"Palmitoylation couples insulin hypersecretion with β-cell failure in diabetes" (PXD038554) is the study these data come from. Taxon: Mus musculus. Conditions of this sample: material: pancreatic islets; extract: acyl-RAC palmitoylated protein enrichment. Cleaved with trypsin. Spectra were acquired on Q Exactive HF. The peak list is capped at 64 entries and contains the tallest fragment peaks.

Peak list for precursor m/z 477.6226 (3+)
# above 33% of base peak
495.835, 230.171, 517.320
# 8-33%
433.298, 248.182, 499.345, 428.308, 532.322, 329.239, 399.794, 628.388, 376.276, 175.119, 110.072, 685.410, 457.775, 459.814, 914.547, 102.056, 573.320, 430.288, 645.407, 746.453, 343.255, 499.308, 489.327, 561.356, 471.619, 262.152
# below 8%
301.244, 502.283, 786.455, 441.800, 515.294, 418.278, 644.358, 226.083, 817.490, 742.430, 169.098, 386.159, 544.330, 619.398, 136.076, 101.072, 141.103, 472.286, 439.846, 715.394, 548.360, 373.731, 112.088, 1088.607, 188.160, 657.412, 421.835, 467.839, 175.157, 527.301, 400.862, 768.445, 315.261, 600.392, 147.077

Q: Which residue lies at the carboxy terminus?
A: K, lysine.

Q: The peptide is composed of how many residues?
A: A total of 10 residues.

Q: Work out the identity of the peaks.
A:
intact tag	230.171
a1	315.261
b1	343.255
y5(2+)	373.731
y1	376.276
b2	430.288
y7(2+)	457.775
parent-H2O(3+)	471.619
a3	489.327
b3-H2O	499.308
b3	517.320
a5	657.412
b5	685.410
y5	746.453
y6	817.490
y7	914.547
y9	1088.607

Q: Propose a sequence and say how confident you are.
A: [TMT6plex]-LSSPADAIAK[TMT6plex]
ID confidence: 0.85

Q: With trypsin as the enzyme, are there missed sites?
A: None present.